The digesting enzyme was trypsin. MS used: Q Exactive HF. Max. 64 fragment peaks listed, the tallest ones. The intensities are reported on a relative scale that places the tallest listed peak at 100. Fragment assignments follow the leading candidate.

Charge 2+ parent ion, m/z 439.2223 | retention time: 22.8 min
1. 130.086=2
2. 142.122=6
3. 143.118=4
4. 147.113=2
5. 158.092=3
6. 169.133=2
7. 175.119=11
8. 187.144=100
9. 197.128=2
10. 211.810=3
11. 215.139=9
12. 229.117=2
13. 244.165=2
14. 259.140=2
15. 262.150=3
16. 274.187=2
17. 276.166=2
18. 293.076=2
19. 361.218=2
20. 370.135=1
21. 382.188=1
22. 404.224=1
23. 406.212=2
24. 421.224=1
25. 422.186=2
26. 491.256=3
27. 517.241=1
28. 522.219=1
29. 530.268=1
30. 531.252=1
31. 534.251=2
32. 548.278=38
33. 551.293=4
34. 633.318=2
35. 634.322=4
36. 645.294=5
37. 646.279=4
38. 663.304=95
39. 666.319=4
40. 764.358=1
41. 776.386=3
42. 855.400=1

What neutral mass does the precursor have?
From (m/z − 1.00728) × 2 we get 876.430 Da.

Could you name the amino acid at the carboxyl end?
Residue: arginine (R).

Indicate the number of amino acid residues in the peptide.
It contains 8 residues.

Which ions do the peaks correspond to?
158.092	y1-NH3
175.119	y1
187.144	a2
197.128	b2-H2O
215.139	b2
229.117	ID internal
259.140	y2-NH3
276.166	y2
404.224	y3
491.256	y4
530.268	y5-H2O
531.252	y5-NH3
548.278	y5
645.294	y6-H2O
646.279	y6-NH3
663.304	y6
776.386	y7

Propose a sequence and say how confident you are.
- TIDGSQTR (0.99)

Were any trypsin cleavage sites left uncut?
No missed sites.